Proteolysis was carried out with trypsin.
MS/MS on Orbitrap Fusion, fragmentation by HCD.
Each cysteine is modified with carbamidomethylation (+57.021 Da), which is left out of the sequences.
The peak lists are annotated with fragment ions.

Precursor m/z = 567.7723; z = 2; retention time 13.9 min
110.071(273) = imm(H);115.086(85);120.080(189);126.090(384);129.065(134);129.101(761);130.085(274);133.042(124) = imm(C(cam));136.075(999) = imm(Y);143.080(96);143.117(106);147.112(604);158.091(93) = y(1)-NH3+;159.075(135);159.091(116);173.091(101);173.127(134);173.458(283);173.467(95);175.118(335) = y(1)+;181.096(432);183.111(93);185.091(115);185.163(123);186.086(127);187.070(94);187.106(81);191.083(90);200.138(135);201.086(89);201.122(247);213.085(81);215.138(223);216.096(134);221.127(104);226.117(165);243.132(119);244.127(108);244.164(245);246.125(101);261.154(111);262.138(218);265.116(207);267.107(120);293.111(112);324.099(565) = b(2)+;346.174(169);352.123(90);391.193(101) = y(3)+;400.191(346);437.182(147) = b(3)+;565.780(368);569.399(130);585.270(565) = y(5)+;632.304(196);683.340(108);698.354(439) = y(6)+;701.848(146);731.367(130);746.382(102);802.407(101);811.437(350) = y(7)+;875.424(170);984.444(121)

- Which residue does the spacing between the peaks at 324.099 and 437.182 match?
  A difference of 113.083 is observed; it matches leucine or isoleucine (L/I), residue mass 113.084.

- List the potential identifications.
  YCIIGHSER, probability 99%

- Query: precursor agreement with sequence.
  Calculated m/z 567.7717 implies an error of +1.1 ppm.

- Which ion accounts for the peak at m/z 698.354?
  m/z 698.354 is due to y(6)+, that is, the last 6 residues (IGHSER), charge 1+.